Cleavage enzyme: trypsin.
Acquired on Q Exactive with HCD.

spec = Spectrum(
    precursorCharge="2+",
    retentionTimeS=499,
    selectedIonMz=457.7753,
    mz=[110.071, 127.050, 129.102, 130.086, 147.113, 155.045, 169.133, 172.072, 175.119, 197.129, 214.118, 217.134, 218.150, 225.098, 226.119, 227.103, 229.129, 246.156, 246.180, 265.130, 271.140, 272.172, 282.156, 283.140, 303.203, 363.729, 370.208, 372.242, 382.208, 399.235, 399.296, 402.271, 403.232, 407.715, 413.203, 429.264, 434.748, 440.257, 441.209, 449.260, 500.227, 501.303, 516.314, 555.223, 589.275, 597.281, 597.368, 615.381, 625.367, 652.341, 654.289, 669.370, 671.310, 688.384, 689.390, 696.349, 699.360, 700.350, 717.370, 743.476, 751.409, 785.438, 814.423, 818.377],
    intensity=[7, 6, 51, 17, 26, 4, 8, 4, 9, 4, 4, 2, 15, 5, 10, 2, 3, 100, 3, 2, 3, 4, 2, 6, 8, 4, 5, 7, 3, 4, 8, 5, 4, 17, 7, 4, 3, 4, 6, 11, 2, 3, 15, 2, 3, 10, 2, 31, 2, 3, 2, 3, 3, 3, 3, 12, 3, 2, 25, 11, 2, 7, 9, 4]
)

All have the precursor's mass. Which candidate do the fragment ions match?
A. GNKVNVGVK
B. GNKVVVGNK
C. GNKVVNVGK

A

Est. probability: 0.99
Ion assignments: 147.113 is y1, 246.180 is y2, 303.203 is y3, 402.271 is y4, 516.314 is y5, 615.381 is y6, 743.476 is y7, 372.242 is y7++, 429.264 is y8++, 172.072 is b2, 399.235 is b4, 669.370 is b7, 129.102 is y1-H2O, 130.086 is y1-NH3, 363.729 is y7-NH3++, 155.045 is b2-NH3, 282.156 is b3-H2O, 283.140 is b3-NH3, 382.208 is b4-NH3, 652.341 is b7-NH3, 751.409 is b8-NH3, 272.172 is a3, 449.260 is precursor-NH3++, 271.140 is internal NVG, 370.208 is internal VNVG